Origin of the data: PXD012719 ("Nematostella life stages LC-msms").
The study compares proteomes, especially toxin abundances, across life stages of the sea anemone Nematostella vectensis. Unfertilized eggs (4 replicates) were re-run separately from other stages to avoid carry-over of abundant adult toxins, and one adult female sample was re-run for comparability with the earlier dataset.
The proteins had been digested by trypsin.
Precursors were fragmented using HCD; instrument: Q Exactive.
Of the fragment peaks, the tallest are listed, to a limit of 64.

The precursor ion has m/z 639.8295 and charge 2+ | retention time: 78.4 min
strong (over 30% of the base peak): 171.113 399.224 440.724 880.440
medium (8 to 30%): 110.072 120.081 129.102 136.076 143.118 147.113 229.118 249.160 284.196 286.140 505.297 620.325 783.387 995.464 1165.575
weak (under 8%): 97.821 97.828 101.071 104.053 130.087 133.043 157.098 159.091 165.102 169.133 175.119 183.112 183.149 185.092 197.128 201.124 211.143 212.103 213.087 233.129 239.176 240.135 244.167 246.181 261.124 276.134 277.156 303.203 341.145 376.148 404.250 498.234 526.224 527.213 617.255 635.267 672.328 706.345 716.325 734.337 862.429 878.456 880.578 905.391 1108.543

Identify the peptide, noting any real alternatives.
LGLDPYDTTGVK (99%)

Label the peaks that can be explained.
- y1, 147.113
- y2, 246.181
- y3, 303.203
- y4, 404.250
- y5, 505.297
- y6, 620.325
- y7, 783.387
- y8, 880.440
- y8^2, 440.724
- y9, 995.464
- y9^2, 498.234
- y10, 1108.543
- y11, 1165.575
- b2, 171.113
- b3, 284.196
- b4, 399.224
- y1-H2O, 129.102
- y1-NH3, 130.087
- y8-H2O, 862.429
- a2, 143.118
- internal GV, 157.098
- internal DP-CO, 185.092
- internal LD-CO, 201.124
- internal DP, 213.087
- internal LD, 229.118
- internal PY-CO, 233.129
- internal PY, 261.124
- internal GLD, 286.140
- internal DPY, 376.148
- internal PYDTTG, 635.267
- Y immonium, 136.076

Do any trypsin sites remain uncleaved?
There are none.

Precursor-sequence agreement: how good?
m/z calculated: 639.8324. Resulting error: -4.6 ppm.

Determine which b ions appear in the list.
b2, b3 and b4.